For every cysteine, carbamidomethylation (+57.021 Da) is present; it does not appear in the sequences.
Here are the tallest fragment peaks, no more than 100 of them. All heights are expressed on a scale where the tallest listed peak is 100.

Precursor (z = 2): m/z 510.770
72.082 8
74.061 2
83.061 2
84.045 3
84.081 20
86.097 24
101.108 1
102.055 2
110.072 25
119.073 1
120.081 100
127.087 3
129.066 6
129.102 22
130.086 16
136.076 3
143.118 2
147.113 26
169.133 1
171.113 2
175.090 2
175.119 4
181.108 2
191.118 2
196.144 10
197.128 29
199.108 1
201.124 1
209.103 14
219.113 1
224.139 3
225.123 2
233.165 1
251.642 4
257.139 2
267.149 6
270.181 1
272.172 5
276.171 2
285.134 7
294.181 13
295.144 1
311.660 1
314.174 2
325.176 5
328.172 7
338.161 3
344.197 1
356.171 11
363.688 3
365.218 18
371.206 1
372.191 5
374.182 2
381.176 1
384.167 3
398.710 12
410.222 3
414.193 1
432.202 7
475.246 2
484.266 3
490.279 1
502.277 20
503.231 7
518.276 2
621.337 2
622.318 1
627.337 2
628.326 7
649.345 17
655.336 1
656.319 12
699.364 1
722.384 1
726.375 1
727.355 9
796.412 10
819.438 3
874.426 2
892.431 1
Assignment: [Gln->pyro-Glu]-QIFFHAFK
Estimated confidence: 99%
Other candidates: -
Calculated monoisotopic mass: 1019.5229 Da; Bond coverage: 6 of 7; Observed mass: 1019.525 Da
Ion assignments:
84.045 → a1
84.081 → imm K-NH3
86.097 → imm L/I
101.108 → imm K
110.072 → imm H
120.081 → imm F
129.102 → y1-H2O
130.086 → y1-NH3
147.113 → y1
181.108 → internal HA-CO
191.118 → internal AF-CO
197.128 → a2
209.103 → internal HA
219.113 → internal AF
225.123 → b2
251.642 → y4(2+)
257.139 → internal FH-CO
267.149 → internal FF-CO
276.171 → y2-H2O
285.134 → internal FH
294.181 → y2
295.144 → internal FF
325.176 → y5(2+)
344.197 → a3
356.171 → internal FHA
365.218 → y3
372.191 → b3
398.710 → y6(2+)
432.202 → internal FFH
484.266 → y4-H2O
502.277 → y4
628.326 → a5
649.345 → y5
656.319 → b5
699.364 → a6
727.355 → b6
796.412 → y6
874.426 → b7

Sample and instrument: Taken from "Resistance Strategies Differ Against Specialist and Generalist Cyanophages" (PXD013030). Sample details: organism: Synechococcus; treatment: cyanophage infection. The digest was prepared with trypsin. Which instrument and fragmentation? Q Exactive and HCD.